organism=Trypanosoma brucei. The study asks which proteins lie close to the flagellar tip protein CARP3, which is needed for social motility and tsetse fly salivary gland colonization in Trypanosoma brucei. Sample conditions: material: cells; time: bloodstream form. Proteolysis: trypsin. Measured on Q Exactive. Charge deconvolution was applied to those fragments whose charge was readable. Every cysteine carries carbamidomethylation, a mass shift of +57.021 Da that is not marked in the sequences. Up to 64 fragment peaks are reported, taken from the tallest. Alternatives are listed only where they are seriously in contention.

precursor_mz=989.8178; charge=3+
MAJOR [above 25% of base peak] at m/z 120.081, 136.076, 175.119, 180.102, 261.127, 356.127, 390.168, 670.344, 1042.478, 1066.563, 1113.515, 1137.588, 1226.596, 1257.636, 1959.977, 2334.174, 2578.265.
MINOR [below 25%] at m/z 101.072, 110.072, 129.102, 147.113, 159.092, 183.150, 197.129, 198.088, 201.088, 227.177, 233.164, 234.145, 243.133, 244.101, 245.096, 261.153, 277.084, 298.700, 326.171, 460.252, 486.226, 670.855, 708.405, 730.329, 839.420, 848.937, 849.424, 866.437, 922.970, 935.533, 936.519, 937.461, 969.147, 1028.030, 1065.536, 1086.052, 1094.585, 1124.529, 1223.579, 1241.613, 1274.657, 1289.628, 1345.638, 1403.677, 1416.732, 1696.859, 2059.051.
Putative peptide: LM[+15.9949]EPM[+15.9949]FQVDIQTVEHAMGGIYGVLTR 99%
PTMs: oxidation on M2 and oxidation on M5
Elemental formula: C130H207N33O40S3
Theoretical neutral mass: 2966.4340 Da
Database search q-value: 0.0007
Order taken from the database: L1-M2, P4-M5, F6-Q7, Q11-V13, G18-I20, Y21-T25
Ions assigned: Imm-Q 101.07, Imm-H 110.07, Imm-F 120.08, Imm-Y 136.08, y1 175.12, b2-CH4SO 197.13, int. PM[+15.9949] 245.10, b2 261.13, int. M[+15.9949]E 277.08, b3-CH4SO 326.17, b3 390.17, y6 708.41, y16 2+ 866.44, y17 2+ 922.97, y9 935.53, y10 1066.56, y11 1137.59, y12-NH3 1257.64, y12 1274.66, y23 2+ 1289.63, y24-NH3 2+ 1345.64, y13 1403.68, y18 1959.98, y19 2059.05, y21 2334.17, y23 2578.27